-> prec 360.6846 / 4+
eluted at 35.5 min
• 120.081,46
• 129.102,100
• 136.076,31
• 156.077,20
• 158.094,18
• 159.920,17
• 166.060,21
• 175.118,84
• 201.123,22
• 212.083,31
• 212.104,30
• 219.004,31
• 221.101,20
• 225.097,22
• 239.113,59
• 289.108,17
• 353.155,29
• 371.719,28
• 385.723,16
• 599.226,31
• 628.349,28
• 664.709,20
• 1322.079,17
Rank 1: THNMDVPNVTRR
Confidence: good
Modified residues: none
Chemical formula: C58H98N22O19S
Calculated monoisotopic mass: 1438.7099 Da
Matched intensity: 47%
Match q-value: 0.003
Specificity: one end was not made by the enzyme
Order not fixed by the main ion series: T1-H2, M4-D5, P7-R11
Fragment annotation:
• 120.081,46 = n/a
• 129.102,100 = n/a
• 136.076,31 = n/a
• 156.077,20 = n/a
• 158.094,18 = y1-NH3
• 159.920,17 = n/a
• 166.060,21 = n/a
• 175.118,84 = y1
• 201.123,22 = int(VT)
• 212.083,31 = n/a
• 212.104,30 = int(PN)
• 219.004,31 = n/a
• 221.101,20 = b2-H2O
• 225.097,22 = n/a
• 239.113,59 = b2
• 289.108,17 = n/a
• 353.155,29 = b3
• 371.719,28 = y6(2+)
• 385.723,16 = n/a
• 599.226,31 = b5
• 628.349,28 = y5-NH3
• 664.709,20 = n/a
• 1322.079,17 = n/a

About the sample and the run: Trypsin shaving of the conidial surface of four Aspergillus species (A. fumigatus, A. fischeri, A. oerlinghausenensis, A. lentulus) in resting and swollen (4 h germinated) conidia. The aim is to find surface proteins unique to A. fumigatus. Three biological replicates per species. Experimental condition: material: conidial surface peptides (trypsin shaving); medium: potato dextrose agar. The peptides come from proteins digested with trypsin. Tandem mass spectra were obtained on Q Exactive HF.